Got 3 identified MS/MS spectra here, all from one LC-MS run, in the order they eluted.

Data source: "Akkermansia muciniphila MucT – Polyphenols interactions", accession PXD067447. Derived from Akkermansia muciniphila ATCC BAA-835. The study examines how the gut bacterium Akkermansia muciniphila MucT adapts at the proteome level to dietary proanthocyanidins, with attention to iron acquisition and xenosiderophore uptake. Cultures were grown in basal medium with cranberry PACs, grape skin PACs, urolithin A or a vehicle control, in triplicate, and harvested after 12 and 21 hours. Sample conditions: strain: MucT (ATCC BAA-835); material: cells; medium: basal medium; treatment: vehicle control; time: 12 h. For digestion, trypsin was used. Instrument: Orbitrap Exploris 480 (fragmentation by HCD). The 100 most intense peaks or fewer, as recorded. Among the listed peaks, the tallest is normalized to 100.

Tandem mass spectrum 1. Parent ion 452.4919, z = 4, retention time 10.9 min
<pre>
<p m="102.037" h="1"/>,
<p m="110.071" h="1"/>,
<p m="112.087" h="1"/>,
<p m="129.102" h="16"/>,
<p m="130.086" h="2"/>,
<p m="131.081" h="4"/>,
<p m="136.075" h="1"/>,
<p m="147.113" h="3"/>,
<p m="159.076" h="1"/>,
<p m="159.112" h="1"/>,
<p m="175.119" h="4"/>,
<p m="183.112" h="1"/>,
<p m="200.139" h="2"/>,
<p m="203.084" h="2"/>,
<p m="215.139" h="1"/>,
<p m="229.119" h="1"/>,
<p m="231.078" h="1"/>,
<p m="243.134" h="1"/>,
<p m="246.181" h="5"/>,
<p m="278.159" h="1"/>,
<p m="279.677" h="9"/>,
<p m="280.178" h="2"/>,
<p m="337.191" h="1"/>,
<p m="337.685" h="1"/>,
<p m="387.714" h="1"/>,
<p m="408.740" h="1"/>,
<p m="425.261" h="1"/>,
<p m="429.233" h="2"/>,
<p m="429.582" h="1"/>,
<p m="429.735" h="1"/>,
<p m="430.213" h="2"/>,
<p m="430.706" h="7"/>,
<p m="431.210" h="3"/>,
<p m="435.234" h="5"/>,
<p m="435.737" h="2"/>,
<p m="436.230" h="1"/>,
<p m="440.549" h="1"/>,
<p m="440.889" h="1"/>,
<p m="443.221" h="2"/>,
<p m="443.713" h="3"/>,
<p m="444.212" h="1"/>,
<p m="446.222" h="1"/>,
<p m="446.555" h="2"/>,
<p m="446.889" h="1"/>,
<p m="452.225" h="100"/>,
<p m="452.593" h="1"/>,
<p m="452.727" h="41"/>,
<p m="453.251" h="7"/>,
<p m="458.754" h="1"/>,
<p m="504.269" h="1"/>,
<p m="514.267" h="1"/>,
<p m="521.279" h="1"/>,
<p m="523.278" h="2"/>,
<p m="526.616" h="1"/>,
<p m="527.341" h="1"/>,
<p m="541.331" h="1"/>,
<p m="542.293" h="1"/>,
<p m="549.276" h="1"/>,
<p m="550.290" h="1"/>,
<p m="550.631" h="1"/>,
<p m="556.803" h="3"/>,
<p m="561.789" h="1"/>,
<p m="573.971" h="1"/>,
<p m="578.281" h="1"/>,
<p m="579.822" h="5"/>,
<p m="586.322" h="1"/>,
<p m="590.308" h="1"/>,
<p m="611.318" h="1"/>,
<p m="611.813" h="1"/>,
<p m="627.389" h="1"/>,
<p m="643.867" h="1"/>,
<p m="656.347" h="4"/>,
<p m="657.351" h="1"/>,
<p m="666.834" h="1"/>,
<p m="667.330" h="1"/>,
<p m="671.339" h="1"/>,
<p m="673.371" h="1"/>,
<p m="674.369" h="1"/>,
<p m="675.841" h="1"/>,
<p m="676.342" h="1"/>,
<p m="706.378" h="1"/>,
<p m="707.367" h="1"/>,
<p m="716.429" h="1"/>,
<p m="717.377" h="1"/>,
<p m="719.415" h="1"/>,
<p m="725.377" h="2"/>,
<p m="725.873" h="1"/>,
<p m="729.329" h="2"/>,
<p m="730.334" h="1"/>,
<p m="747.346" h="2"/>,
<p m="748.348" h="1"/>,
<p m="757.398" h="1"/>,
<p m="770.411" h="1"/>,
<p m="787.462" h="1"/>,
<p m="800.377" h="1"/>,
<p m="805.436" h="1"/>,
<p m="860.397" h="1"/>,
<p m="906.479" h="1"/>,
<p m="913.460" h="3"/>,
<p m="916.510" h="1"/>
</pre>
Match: SAAKVEVDTTVKNTTDK
Chance of being right: 99%
Other candidates: none found
Modifications: none
Chemical formula: C75H131N21O30
Calculated mass: 1805.9371 Da
Error: +0.8 ppm
Protein: Glycoside hydrolase family 2 sugar binding (Amuc_0290, B2UMS6)
Peak labels:
mz,ion
147.113,y1 +K
578.281,y5
706.378,y6 +K
805.436,y7 +V
906.479,y8 +T
504.269,y9(2+) +T
561.789,y10(2+) +D
611.318,y11(2+) +V
675.841,y12(2+) +E
725.377,y13(2+) +V
526.616,y14(3+) +K
550.290,y15(3+) +A
573.971,y16(3+) +A
159.076,b2 +SA
586.322,b6
129.102,y1-H2O
130.086,y1-NH3
446.222,y4-H2O
666.834,y12-H2O(2+)
542.293,b11-H2O(2+)
131.081,a2
667.330,y12-H2O(2+) 13C
676.342,y12(2+) 13C
725.873,y13(2+) 13C

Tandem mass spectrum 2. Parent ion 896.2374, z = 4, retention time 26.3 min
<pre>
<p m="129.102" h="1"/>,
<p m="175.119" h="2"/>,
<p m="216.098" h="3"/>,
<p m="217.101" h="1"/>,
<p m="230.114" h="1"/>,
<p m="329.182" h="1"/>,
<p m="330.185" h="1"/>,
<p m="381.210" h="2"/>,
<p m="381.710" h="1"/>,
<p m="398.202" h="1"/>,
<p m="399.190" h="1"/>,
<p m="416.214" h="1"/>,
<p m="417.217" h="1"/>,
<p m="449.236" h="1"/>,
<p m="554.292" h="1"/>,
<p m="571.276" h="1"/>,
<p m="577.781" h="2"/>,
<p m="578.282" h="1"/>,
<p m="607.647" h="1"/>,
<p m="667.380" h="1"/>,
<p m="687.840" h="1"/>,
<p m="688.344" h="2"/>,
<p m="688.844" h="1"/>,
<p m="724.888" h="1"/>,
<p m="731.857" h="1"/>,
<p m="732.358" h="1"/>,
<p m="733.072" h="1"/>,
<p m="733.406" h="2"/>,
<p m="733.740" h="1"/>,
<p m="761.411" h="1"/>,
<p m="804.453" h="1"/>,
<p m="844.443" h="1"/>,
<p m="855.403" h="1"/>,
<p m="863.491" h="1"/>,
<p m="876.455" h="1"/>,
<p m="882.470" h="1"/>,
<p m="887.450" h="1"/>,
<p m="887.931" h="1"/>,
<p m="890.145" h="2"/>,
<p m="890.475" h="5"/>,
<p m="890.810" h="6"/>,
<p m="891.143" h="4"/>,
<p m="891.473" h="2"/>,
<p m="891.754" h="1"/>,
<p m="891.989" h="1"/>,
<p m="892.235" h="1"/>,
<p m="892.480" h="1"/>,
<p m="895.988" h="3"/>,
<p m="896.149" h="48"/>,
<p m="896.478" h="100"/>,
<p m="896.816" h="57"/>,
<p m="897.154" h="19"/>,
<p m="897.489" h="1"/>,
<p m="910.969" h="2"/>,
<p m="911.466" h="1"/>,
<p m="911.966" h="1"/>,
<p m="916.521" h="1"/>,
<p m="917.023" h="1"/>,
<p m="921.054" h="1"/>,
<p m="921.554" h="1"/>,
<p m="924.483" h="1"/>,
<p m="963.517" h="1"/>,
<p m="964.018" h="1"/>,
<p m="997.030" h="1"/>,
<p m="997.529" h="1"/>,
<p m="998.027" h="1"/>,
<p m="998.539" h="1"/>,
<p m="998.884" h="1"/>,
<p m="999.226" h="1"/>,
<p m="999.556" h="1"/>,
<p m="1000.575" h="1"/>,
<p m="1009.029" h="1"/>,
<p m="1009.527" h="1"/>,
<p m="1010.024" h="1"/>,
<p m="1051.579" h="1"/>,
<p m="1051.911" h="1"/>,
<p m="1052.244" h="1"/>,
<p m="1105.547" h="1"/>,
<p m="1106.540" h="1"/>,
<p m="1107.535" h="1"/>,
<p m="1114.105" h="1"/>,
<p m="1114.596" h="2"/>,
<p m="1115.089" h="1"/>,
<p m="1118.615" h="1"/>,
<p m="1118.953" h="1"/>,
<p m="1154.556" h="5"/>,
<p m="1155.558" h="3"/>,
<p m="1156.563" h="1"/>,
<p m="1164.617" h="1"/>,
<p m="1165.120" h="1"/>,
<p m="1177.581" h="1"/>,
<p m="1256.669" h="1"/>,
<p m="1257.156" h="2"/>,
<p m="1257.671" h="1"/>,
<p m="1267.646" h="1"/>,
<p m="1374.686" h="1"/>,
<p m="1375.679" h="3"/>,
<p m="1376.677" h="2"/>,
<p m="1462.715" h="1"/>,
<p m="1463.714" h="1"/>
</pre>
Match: QTSIGTPVTIQKTPLPVPEAQKIPPAQQQESGGR
Chance of being right: 90%
Other candidates: none found
Modifications: none
Chemical formula: C156H261N45O51
Calculated mass: 3580.9213 Da
Error: -0.2 ppm
Protein: ErfK/YbiS/YcfS/YnhG family protein (Amuc_0820, B2UQB8)
Peak labels:
mz,ion
175.119,y1 +R
1154.556,y11
577.781,y11(2+)
1267.646,y12 +I
910.969,y17(2+)
607.647,y17(3+)
1009.029,y19(2+) +PV
1114.105,y21(2+) +PL
1164.617,y22(2+) +T
1051.579,y30(3+)
230.114,b2 +QT
571.276,b6-NH3
891.989,prec-NH3(4+)
554.292,internal-PEAQK
667.380,internal-PEAQKI
578.282,y11(2+) 13C
892.235,prec-NH3(4+) 13C
892.480,prec-NH3(4+) 13C2
911.466,y17(2+) 13C
911.966,y17(2+) 13C2
1009.527,y19(2+) 13C
1010.024,y19(2+) 13C2
1051.911,y30(3+) 13C
1052.244,y30(3+) 13C2
1155.558,y11 13C
1156.563,y11 13C2
1165.120,y22(2+) 13C

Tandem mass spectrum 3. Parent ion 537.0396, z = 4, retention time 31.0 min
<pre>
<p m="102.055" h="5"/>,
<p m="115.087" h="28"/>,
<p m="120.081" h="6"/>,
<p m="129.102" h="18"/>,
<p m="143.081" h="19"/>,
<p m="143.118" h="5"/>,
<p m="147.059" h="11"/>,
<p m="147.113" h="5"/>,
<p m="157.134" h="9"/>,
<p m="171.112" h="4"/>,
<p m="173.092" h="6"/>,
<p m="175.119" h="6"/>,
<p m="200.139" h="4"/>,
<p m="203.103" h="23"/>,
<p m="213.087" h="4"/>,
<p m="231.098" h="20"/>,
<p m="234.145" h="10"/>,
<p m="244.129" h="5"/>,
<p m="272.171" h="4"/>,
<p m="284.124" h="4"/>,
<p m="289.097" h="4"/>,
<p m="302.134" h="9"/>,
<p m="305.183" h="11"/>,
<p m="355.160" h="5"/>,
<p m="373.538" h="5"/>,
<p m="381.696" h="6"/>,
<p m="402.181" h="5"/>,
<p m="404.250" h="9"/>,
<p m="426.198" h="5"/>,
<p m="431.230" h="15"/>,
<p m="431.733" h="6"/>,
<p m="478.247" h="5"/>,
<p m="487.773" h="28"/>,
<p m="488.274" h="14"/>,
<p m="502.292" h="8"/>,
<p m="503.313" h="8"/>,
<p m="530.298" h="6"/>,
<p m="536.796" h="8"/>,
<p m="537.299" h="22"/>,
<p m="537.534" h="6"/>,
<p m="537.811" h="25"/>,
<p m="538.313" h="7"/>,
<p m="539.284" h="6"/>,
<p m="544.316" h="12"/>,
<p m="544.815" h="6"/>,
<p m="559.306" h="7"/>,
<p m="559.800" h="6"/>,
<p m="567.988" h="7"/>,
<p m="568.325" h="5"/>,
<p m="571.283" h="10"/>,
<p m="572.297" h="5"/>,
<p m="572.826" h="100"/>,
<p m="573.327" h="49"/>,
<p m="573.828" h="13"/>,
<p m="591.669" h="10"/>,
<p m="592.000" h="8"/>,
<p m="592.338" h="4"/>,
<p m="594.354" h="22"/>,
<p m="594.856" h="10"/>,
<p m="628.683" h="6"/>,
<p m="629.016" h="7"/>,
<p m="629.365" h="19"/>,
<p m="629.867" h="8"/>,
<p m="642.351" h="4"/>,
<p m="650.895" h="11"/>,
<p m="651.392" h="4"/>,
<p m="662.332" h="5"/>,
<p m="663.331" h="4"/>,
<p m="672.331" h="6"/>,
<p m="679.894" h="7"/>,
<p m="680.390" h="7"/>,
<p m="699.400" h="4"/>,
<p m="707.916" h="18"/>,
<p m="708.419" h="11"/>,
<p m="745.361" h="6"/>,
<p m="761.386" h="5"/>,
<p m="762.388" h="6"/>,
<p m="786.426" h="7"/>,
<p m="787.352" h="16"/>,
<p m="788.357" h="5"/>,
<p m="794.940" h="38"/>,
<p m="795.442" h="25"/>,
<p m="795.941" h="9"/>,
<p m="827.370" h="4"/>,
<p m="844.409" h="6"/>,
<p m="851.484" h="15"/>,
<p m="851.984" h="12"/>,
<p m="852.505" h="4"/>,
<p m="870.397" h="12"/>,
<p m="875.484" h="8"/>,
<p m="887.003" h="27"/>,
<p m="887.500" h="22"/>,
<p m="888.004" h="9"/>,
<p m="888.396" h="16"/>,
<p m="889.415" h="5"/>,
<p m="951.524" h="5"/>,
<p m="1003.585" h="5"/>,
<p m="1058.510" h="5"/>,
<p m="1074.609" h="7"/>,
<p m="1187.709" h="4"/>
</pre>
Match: GRDIETDTLGILVSGDRTAR
Chance of being right: 99%
Other candidates: none found
Modifications: none
Chemical formula: C88H153N29O33
Calculated mass: 2144.1186 Da
Error: +5.0 ppm
Protein: Phenylalanine--tRNA ligase beta subunit (pheT, B2UP38)
Peak labels:
mz,ion
175.119,y1 +R
503.313,y4 +RTA
762.388,y7 +SGD
381.696,y7(2+)
431.230,y8(2+) +V
487.773,y9(2+) +L
544.316,y10(2+) +I
572.826,y11(2+) +G
629.365,y12(2+) +L
679.894,y13(2+) +T
571.283,b5
672.331,b6 +T
787.352,b7 +D
888.396,b8 +T
1058.510,b10 +LG
745.361,y7-NH3
870.397,b8-H2O
244.129,internal-VSG
102.055,imm. E
431.733,y8(2+) 13C
488.274,y9(2+) 13C
544.815,y10(2+) 13C
573.327,y11(2+) 13C
573.828,y11(2+) 13C2
629.867,y12(2+) 13C
680.390,y13(2+) 13C
788.357,b7 13C